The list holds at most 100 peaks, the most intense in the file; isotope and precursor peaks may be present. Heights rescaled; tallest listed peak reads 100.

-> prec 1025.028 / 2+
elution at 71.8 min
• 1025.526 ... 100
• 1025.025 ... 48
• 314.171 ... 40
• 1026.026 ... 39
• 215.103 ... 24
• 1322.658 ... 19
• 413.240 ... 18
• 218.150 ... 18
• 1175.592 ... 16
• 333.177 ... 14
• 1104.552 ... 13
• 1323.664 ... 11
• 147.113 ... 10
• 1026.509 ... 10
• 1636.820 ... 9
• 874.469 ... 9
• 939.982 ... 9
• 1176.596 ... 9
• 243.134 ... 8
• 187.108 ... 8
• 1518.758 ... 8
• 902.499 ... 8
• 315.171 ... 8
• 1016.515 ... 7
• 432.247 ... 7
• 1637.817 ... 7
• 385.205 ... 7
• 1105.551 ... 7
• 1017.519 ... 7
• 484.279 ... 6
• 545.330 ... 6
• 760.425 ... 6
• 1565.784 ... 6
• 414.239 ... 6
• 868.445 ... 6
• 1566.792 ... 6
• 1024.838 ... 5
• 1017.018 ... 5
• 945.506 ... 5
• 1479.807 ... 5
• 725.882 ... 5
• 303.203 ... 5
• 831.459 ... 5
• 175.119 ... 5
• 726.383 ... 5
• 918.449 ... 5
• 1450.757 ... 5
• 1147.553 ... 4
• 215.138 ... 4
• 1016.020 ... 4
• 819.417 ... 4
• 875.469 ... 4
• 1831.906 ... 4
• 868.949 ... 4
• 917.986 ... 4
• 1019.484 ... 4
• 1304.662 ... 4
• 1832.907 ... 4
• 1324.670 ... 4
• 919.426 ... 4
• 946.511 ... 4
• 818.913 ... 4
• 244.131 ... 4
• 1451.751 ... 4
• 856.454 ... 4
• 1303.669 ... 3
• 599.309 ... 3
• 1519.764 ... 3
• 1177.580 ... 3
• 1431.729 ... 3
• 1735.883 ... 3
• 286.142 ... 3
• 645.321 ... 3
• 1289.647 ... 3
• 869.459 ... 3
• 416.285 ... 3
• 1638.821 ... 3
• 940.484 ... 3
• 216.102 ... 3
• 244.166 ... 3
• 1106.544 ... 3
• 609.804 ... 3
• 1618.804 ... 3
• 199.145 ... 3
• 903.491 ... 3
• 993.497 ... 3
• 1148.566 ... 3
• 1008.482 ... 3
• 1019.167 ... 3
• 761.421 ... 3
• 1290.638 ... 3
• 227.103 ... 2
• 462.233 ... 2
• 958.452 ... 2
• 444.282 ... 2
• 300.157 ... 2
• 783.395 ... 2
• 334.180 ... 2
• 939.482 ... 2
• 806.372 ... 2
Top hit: DVVVADKFASDAASQLVDAK
Confidence: 0.99
Monoisotopic mass: 2048.0426 Da
Bonds covered: 16 of 19
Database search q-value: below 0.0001
Protein match: Phosphoglycerate kinase (Esi_0007_0171, D8LRT8)
Position in protein: 296-315
Species: Ectocarpus siliculosus
Measured neutral mass: 2048.041 Da
Peak identities: 147.113 (y1), 187.108 (a2), 199.145 (internal VV), 215.103 (b2), 218.150 (y2), 244.131 (internal DK), 286.142 (internal VAD), 314.171 (b3), 315.171 (b3 isotope), 333.177 (y3), 334.180 (y3 isotope), 413.240 (b4), 414.239 (b4 isotope), 432.247 (y4), 462.233 (internal ADKF), 484.279 (b5), 545.330 (y5), 599.309 (b6), 609.804 (b12^2+), 645.321 (b13^2+), 725.882 (y14^2+), 726.383 (y14^2+ isotope), 760.425 (y7), 761.421 (y7 isotope), 783.395 (y15^2+), 818.913 (y16^2+), 819.417 (y16^2+ isotope), 831.459 (y8), 856.454 (b8-H2O), 868.445 (y17^2+), 868.949 (y17^2+ isotope), 874.469 (b8), 875.469 (b8 isotope), 902.499 (y9), 917.986 (y18^2+), 945.506 (b9), 946.511 (b9 isotope), 1016.020 (prec-H2O^2+), 1016.515 (prec-NH3^2+), 1017.018 (prec-NH3^2+ isotope), 1017.519 (prec-NH3^2+ 2nd isotope), 1025.025 (prec^2+), 1025.526 (prec^2+ isotope), 1026.026 (prec^2+ 2nd isotope), 1104.552 (y11), 1105.551 (y11 isotope), 1147.553 (b11), 1148.566 (b11 isotope), 1175.592 (y12), 1176.596 (y12 isotope), 1289.647 (b13), 1304.662 (y13-H2O), 1322.658 (y13), 1323.664 (y13 isotope), 1324.670 (y13 2nd isotope), 1450.757 (y14), 1451.751 (y14 isotope), 1565.784 (y15), 1566.792 (y15 isotope), 1618.804 (y16-H2O), 1636.820 (y16), 1637.817 (y16 isotope), 1638.821 (y16 2nd isotope), 1735.883 (y17), 1831.906 (b18), 1832.907 (b18 isotope)

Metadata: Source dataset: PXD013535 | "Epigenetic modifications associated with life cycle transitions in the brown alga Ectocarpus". Sample: Ectocarpus siliculosus. Conditions of this sample: strain: Ec32; material: histones from isolated nuclei; extract: acid-extracted histones, SDS-PAGE gel band, protease digest. Digestion protease: trypsin. Data were collected with HCD fragmentation on Q Exactive HF-X.